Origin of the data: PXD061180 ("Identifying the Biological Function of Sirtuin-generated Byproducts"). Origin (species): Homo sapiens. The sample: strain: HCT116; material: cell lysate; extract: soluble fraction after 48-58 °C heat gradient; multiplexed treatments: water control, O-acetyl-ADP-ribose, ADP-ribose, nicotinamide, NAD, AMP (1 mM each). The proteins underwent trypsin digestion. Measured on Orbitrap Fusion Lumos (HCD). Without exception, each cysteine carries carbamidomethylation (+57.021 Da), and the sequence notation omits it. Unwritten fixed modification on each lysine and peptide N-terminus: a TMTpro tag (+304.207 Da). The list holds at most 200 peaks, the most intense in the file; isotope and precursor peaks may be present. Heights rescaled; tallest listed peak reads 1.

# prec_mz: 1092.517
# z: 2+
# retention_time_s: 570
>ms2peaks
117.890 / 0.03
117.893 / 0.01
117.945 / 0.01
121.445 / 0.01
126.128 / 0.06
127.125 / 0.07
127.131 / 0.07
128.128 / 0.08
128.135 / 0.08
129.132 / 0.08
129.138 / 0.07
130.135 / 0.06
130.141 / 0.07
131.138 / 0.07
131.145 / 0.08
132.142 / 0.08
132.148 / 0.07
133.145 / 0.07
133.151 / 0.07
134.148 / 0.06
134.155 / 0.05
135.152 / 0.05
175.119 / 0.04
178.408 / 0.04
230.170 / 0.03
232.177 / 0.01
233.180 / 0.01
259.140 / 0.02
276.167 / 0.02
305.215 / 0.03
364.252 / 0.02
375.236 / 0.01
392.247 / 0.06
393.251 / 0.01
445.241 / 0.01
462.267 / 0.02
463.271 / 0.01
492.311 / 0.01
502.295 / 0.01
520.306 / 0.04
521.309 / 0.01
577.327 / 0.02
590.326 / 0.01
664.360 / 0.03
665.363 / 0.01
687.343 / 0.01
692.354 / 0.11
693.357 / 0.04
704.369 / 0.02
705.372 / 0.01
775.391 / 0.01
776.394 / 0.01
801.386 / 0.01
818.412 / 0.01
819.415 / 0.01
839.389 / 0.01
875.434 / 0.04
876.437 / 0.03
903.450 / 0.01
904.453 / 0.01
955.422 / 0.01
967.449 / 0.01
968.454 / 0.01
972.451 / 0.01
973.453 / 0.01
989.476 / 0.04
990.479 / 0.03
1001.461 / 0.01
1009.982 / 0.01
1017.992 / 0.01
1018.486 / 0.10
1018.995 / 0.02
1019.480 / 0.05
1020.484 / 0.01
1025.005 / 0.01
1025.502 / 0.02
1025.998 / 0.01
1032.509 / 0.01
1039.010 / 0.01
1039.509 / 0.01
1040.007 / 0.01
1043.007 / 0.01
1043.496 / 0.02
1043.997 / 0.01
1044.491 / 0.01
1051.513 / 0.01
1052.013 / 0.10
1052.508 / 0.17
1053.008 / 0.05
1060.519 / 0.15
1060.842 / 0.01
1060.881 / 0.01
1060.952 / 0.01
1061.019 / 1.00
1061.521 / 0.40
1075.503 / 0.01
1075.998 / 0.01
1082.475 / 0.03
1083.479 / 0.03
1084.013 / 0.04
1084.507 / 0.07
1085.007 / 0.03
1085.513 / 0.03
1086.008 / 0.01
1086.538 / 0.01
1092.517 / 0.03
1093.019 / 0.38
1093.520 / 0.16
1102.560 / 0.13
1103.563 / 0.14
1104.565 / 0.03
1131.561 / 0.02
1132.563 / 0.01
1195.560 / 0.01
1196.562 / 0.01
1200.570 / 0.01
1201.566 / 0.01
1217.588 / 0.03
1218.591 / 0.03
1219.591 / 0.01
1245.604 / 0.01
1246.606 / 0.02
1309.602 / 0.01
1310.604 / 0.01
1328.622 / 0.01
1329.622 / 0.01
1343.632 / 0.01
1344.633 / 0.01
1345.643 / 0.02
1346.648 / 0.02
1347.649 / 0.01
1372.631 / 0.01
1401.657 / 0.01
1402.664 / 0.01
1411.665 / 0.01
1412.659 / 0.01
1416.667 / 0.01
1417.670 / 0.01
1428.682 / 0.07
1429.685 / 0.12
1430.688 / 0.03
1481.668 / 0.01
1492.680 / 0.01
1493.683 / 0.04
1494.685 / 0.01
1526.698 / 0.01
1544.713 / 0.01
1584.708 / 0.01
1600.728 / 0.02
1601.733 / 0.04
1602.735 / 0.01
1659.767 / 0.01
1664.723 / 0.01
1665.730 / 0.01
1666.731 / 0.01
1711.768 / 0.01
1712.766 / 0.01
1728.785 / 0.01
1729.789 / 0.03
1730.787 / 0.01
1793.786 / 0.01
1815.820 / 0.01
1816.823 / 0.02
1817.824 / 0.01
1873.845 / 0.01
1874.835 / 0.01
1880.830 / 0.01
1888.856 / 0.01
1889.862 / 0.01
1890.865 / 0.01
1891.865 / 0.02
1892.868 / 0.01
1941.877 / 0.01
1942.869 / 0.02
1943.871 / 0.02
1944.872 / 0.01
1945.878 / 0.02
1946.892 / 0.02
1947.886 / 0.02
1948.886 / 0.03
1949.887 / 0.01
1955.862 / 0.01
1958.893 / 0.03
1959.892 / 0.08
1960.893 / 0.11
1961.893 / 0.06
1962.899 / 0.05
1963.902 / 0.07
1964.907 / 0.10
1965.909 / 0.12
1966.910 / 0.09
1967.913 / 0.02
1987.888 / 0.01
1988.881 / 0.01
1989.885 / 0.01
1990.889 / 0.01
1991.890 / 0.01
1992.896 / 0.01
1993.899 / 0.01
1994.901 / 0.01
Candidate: SQGDM[+15.9949]QDLNGNNQSVTR
Estimated confidence: 99%
Elemental formula: C79[13C]7H143N27[15N]2O35S
Theoretical neutral mass: 2183.0198 Da
Explained intensity: 44%
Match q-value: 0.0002
Source protein: Signal transducer and activator of transcription 3 (STAT3, P40763)
Position in protein: 181-197
Organism: Homo sapiens
Ion assignments: 1060.519 parent-CH4SO(2+), 1103.563 y10 M+1, 1102.560 y10, 1429.685 y13-CH4SO M+1, 692.354 b4, 129.132 reporter, 128.135 reporter, 128.128 reporter, 132.142 reporter, 131.145 reporter, 127.131 reporter, 132.148 reporter, 133.145 reporter, 129.138 reporter, 133.151 reporter, 1428.682 y13-CH4SO, 127.125 reporter, 131.138 reporter, 130.141 reporter, 1084.507 parent-NH3(2+) M+1, 130.135 reporter, 392.247 b1, 126.128 reporter, 134.148 reporter, 135.152 reporter, 134.155 reporter, 1084.013 parent-NH3(2+), 520.306 b2, 693.357 b4 M+1, 989.476 y9, 175.119 y1, 875.434 y8, 990.479 y9 M+1, 1092.517 parent(2+), 1085.513 parent-NH3(2+) M+3, 1430.688 y13-CH4SO M+2, 1082.475 b7, 1104.565 y10 M+2, 1218.591 y11 M+1, 1217.588 y11, 305.215 intact tag, 664.360 a4, 1085.007 parent-NH3(2+) M+2, 876.437 y8 M+1, 1083.479 b7 M+1, 1346.648 y12 M+1, 462.267 y4, 276.167 y2, 1345.643 y12, 704.369 y6, 577.327 b3, 1246.606 b9-CH4SO M+1, 364.252 a1, 1600.728 y15-CH4SO, 1131.561 b8-CH4SO, 259.140 y2-NH3, 492.311 a2, 1492.680 y13, 972.451 y9-NH3, 903.450 b6-CH4SO, 1245.604 b9-CH4SO, 590.326 y5, 1329.622 y12-NH3 M+1, 1195.560 b8, 818.412 y7, 1132.563 b8-CH4SO M+1, 375.236 y3, 521.309 b2 M+1, 393.251 b1 M+1, 775.391 b5-CH4SO, 705.372 y6 M+1, 665.363 a4 M+1, 1310.604 b9 M+1, 1309.602 b9, 967.449 b6, 1328.622 y12-NH3, 1196.562 b8 M+1, 1200.570 y11-NH3, 1728.785 y16-CH4SO, 502.295 b2-H2O, 973.453 y9-NH3 M+1, 687.343 y6-NH3, 819.415 y7 M+1, 904.453 b6-CH4SO M+1, 463.271 y4 M+1, 839.389 b5, 1347.649 y12 M+2, 1219.591 y11 M+2, 1416.667 b11-CH4SO, 968.454 b6 M+1, 1417.670 b11-CH4SO M+1, 1201.566 y11-NH3 M+1, 801.386 y7-NH3, 1664.723 y15, 445.241 y4-NH3, 776.394 b5-CH4SO M+1